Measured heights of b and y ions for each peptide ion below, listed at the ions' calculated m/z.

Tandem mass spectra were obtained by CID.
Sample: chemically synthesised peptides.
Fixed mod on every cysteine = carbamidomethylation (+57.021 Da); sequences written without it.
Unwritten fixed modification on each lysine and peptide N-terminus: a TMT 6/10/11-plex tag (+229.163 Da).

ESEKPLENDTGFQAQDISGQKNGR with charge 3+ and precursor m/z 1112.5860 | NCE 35
346.183	1	y3
359.213	4	b1
416.254	1	y5(2+)
444.764	2	y6(2+)
446.245	2	b2
466.776	2	b4(2+)
488.280	4	y7(2+)
544.822	45	y8(2+)
571.845	1	b6(2+)
575.287	9	b3
602.336	4	y9(2+)
636.366	6	b7(2+)
666.365	2	y10(2+)
693.387	3	b8(2+)
701.884	1	y11(2+)
703.441	4	y4
750.901	36	b9(2+)
765.913	5	y12(2+)
801.425	2	b10(2+)
829.935	10	b11(2+)
831.500	3	y5
839.447	4	y13(2+)
867.958	7	y14(2+)
888.521	6	y6
903.470	9	b12(2+)
918.482	100	y15(2+)
932.545	23	b4
967.499	20	b13(2+)
975.553	13	y7
1003.018	3	b14(2+)
1029.598	5	b5
1033.017	20	y17(2+)
1067.047	7	b15(2+)
1088.637	23	y8
1097.538	3	y18(2+)
1124.560	22	b16(2+)
1142.682	7	b6
1181.102	2	b17(2+)
1202.606	30	y20(2+)
1203.664	21	y9
1253.129	2	b19(2+)
1271.725	10	b7
1317.158	4	b20(2+)
1331.723	7	y10
1381.235	18	y21(2+)
1385.768	4	b8
1402.760	8	y11
1445.757	4	y22(2+)
1489.273	6	y23(2+)
1495.787	2	b21(2+)
1500.795	48	b9
1530.819	4	y12
1552.809	7	b22(2+)
1581.320	24	b23(2+)
1601.842	2	b10
1658.864	2	b11
1677.887	2	y13
1734.908	3	y14
1805.932	2	b12
1835.956	9	y15
1933.991	2	b13

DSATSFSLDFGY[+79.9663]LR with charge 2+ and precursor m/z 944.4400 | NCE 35
288.203	1	y2
345.197	12	b1
432.229	7	b2
503.266	9	b3
525.736	3	y8(2+)
531.233	3	y3
588.254	13	y4
599.271	3	y9(2+)
604.314	13	b4
642.787	2	y10(2+)
691.346	11	b5
693.310	3	y11(2+)
728.829	8	y12(2+)
735.323	100	y5
772.345	8	y13(2+)
838.414	17	b6
850.349	21	y6
925.446	43	b7
963.434	8	y7
1038.531	12	b8
1050.466	17	y8
1153.557	78	b9
1197.534	12	y9
1284.566	9	y10
1300.626	10	b10
1357.647	3	b11
1385.614	9	y11
1456.651	3	y12
1543.683	17	y13
1600.677	3	b12
1713.761	11	b13

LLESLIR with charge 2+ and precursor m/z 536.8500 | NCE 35
175.119	39	y1
288.203	5	y2
343.254	27	b1
401.287	4	y3
456.338	19	b2
488.319	100	y4
585.381	86	b3
617.362	18	y5
672.413	32	b4
730.446	53	y6
785.497	99	b5
898.581	75	b6

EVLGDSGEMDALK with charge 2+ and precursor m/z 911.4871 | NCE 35
359.213	27	b1
376.276	25	y1
458.281	30	b2
489.360	10	y2
560.397	78	y3
571.365	25	b3
628.387	9	b4
675.424	9	y4
743.414	100	b5
806.464	18	y5
830.446	10	b6
887.467	5	b7
935.507	3	y6
992.528	13	y7
1016.510	18	b8
1079.560	88	y8
1147.550	6	b9
1194.587	9	y9
1251.609	32	y10
1262.577	63	b10
1333.614	9	b11
1364.693	21	y11
1446.698	13	b12
1463.761	13	y12